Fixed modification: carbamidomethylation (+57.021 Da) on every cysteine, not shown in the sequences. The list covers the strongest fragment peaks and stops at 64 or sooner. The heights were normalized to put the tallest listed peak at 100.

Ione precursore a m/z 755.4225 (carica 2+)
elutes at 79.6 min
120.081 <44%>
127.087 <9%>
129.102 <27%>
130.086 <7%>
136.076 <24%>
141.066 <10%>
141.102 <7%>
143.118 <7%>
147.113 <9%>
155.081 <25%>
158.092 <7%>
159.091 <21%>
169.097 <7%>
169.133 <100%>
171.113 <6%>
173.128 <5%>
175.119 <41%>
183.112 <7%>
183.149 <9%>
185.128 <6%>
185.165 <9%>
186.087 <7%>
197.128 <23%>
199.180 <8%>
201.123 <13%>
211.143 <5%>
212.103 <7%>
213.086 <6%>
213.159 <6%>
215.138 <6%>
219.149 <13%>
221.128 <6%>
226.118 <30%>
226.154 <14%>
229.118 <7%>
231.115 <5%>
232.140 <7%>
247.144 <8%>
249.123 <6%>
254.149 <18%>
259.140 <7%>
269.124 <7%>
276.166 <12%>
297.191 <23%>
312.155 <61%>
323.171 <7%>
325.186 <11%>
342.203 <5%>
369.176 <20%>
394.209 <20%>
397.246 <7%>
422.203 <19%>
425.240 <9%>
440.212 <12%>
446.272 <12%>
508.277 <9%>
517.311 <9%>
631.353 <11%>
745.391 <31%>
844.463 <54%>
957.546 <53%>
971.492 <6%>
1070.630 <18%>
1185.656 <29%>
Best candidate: AGPVDILVNNAGITR (prob. 99%)
Modified residues: none | Molecular formula: C65H112N20O21 | Calculated monoisotopic mass: 1508.8311 Da | Mass error: -0.4 ppm | Cleavages seen: 11 of 14 | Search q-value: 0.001 | Protein match: Acetoacetyl-CoA reductase (phbB, A0ABX1U2S9) | Position in protein: 80-94 | Measured neutral mass: 1508.830 Da | Residues whose order the peaks leave open: A1-P3, G12-I13
Identified fragments:
120.081 <44%> unknown
127.087 <9%> unknown
129.102 <27%> unknown
130.086 <7%> unknown
136.076 <24%> unknown
141.066 <10%> unknown
141.102 <7%> unknown
143.118 <7%> unknown
147.113 <9%> unknown
155.081 <25%> unknown
158.092 <7%> y(1)-NH3+
159.091 <21%> unknown
169.097 <7%> unknown
169.133 <100%> unknown
171.113 <6%> unknown
173.128 <5%> unknown
175.119 <41%> y(1)+
183.112 <7%> unknown
183.149 <9%> unknown
185.128 <6%> unknown
185.165 <9%> unknown
186.087 <7%> unknown
197.128 <23%> unknown
199.180 <8%> unknown
201.123 <13%> unknown
211.143 <5%> unknown
212.103 <7%> unknown
213.086 <6%> unknown
213.159 <6%> unknown
215.138 <6%> unknown
219.149 <13%> unknown
221.128 <6%> unknown
226.118 <30%> b(3)+
226.154 <14%> unknown
229.118 <7%> unknown
231.115 <5%> unknown
232.140 <7%> unknown
247.144 <8%> unknown
249.123 <6%> unknown
254.149 <18%> internal GPV
259.140 <7%> y(2)-NH3+
269.124 <7%> unknown
276.166 <12%> y(2)+
297.191 <23%> a(4)+
312.155 <61%> internal PVD
323.171 <7%> unknown
325.186 <11%> b(4)+
342.203 <5%> internal DIL
369.176 <20%> internal GPVD
394.209 <20%> unknown
397.246 <7%> unknown
422.203 <19%> b(5)-H2O+
425.240 <9%> internal PVDI
440.212 <12%> b(5)+
446.272 <12%> y(4)+
508.277 <9%> unknown
517.311 <9%> y(5)+
631.353 <11%> y(6)+
745.391 <31%> y(7)+
844.463 <54%> y(8)+
957.546 <53%> y(9)+
971.492 <6%> unknown
1070.630 <18%> y(10)+
1185.656 <29%> y(11)+

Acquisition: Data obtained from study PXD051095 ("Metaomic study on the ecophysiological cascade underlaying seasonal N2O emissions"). Long-term metaproteomics, resolved with metagenomes, was combined with ex situ kinetic tests to study the ecophysiology of a nitrous oxide (N2O)-emitting wastewater treatment plant community across seasons. The aim was to find the environmental and operational triggers of nitrification imbalance that lead to N2O emissions. Runs are activated sludge biomass samples collected over time. Proteins were proteolysed with trypsin. Fragment spectra were generated by HCD and measured on Q Exactive Plus.